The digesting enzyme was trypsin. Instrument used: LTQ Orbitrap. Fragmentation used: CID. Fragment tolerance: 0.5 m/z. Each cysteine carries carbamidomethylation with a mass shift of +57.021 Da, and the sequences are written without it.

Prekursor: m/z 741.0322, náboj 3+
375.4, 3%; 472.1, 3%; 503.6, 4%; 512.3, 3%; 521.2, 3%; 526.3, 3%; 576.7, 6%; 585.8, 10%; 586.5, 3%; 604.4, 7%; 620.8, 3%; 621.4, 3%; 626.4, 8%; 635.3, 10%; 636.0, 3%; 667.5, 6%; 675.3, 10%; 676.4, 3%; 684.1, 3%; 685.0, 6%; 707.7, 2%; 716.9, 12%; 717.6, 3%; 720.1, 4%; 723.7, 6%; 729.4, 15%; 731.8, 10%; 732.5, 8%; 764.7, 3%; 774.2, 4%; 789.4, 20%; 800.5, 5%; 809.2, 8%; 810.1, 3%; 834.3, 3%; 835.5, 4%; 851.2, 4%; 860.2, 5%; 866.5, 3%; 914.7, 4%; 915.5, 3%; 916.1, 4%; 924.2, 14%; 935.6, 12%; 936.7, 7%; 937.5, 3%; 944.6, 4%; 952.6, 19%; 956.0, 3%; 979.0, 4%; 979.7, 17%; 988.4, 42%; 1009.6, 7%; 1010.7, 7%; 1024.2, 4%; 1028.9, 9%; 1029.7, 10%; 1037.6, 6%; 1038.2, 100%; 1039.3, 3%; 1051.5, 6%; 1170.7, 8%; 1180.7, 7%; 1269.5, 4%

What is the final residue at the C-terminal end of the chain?
Lysine, i.e. K.

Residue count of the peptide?
Length: 20 residues.

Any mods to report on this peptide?
Yes; oxidation on M2.

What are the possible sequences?
VM[Oxidation]SGVLDHSVEVYNATQEVK - 0.99

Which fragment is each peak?
375.4 y3, 604.4 y5, 675.3 y6, 789.4 y7, 952.6 y8, 1051.5 y9, 1180.7 y10, 684.1 y12²⁺, 866.5 y15²⁺, 916.1 y16²⁺, 944.6 y17²⁺, 1170.7 b11, 585.8 b11²⁺, 635.3 b12²⁺, 716.9 b13²⁺, 860.2 b16²⁺, 924.2 b17²⁺, 1038.2 b19²⁺, 626.4 b12-H2O²⁺, 1028.9 b19-H2O²⁺, 935.6 y8-NH3 or y17-H2O²⁺, 979.7 b18-H2O²⁺ or y18-NH3²⁺, 988.4 y18²⁺ or b18²⁺, 676.4 y6+i

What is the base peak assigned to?
Ion: b19²⁺. m/z: 1038.2. Corresponds to the first 19 residues (VMSGVLDHSVEVYNATQEV), charge 2+.

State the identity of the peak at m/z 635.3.
The peak at m/z 635.3 is the ion b12²⁺, which here means the first 12 residues (VMSGVLDHSVEV), charge 2+.

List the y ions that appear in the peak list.
y3, y5, y6, y7, y8, y9, y10, y12, y15, y16 and y17.